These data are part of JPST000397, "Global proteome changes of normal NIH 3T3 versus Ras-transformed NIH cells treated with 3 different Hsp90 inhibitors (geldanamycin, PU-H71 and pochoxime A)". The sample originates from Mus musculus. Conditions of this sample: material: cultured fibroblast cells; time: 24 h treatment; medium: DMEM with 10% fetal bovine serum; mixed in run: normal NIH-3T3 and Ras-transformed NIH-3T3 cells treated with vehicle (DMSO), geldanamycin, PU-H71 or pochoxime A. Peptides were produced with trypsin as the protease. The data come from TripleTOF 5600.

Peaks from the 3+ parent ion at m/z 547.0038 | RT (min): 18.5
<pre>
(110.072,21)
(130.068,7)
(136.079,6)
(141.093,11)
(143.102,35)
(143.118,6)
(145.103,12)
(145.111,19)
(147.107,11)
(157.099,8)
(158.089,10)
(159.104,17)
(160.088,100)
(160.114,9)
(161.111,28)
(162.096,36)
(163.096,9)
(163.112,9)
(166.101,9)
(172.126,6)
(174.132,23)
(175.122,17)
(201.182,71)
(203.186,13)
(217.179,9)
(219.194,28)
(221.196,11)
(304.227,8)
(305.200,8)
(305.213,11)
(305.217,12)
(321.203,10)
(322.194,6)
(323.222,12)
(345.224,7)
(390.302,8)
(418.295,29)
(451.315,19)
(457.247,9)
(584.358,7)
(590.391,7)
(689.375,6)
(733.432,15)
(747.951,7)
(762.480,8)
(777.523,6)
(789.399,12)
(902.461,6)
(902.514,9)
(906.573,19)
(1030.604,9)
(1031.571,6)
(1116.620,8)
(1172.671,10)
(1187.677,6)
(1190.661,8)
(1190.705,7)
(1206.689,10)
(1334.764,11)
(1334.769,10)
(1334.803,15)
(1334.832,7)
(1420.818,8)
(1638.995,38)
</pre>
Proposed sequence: [iTRAQ8plex]-LTVDEAVRK[iTRAQ8plex], 0.90
Mods: an iTRAQ 8-plex tag on the N-terminus and an iTRAQ 8-plex tag on K9
Molecular formula: C58[13C]14H127N19[15N]2O21
Calculated monoisotopic mass: 1637.9926 Da
Explained intensity: 16%
Protein match: Plectin (Plec, Q9QXS1)
Measured neutral mass: 1637.990 Da
What each peak is:
<pre>
(110.072,21) "none"
(130.068,7) "none"
(136.079,6) "none"
(141.093,11) "none"
(143.102,35) "none"
(143.118,6) "none"
(145.103,12) "none"
(145.111,19) "none"
(147.107,11) "none"
(157.099,8) "none"
(158.089,10) "none"
(159.104,17) "none"
(160.088,100) "none"
(160.114,9) "none"
(161.111,28) "none"
(162.096,36) "none"
(163.096,9) "none"
(163.112,9) "none"
(166.101,9) "none"
(172.126,6) "none"
(174.132,23) "none"
(175.122,17) "none"
(201.182,71) "none"
(203.186,13) "none"
(217.179,9) "none"
(219.194,28) "none"
(221.196,11) "none"
(304.227,8) "none"
(305.200,8) "none"
(305.213,11) "cleaved tag"
(305.217,12) "none"
(321.203,10) "none"
(322.194,6) "none"
(323.222,12) "none"
(345.224,7) "none"
(390.302,8) "a1"
(418.295,29) "b1"
(451.315,19) "y1"
(457.247,9) "none"
(584.358,7) "none"
(590.391,7) "y2-NH3"
(689.375,6) "none"
(733.432,15) "b4"
(747.951,7) "none"
(762.480,8) "none"
(777.523,6) "y4"
(789.399,12) "none"
(902.461,6) "none"
(902.514,9) "none"
(906.573,19) "y5"
(1030.604,9) "none"
(1031.571,6) "none"
(1116.620,8) "none"
(1172.671,10) "none"
(1187.677,6) "none"
(1190.661,8) "none"
(1190.705,7) "none"
(1206.689,10) "none"
(1334.764,11) "none"
(1334.769,10) "none"
(1334.803,15) "none"
(1334.832,7) "none"
(1420.818,8) "none"
(1638.995,38) "precursor"
</pre>